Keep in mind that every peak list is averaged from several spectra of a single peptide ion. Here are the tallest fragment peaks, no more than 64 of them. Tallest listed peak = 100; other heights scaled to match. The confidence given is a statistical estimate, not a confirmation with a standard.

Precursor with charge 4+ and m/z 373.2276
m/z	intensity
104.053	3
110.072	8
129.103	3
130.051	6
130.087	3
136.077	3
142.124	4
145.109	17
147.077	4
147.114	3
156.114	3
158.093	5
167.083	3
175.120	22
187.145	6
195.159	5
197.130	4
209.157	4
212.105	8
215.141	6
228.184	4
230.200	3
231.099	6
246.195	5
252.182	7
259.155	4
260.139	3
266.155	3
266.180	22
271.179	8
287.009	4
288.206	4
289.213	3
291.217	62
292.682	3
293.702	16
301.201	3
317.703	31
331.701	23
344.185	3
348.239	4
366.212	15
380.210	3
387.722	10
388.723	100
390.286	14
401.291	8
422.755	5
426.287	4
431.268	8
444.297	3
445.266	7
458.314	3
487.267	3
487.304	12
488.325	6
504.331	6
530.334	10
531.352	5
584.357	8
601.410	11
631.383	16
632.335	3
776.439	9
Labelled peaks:
mz,ion
291.217,y1+ +K[+144.1021]
390.286,y2+ +V
504.331,y3+ +N
209.157,b1++ +[+144.1021]-K[+144.1021]
531.352,b2+ +N
266.180,b2++
331.701,b3++ +M
776.439,b4+ +N
388.723,b4++
445.266,b5++ +L
487.304,y3-NH3+
584.357,y4-NH3+
292.682,y4-NH3++
380.210,b4-NH3++
212.105,PN internal
104.053,immonium M
145.109,whole tag
What it could be:
- [+144.1021]-K[+144.1021]NMNLPNVK[+144.1021] [99%]
Theoretical neutral mass: 1488.8812 Da
Cleavages seen: 8 of 8

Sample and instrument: The specimen is from Plasmodium falciparum. Which fragmentation method? HCD.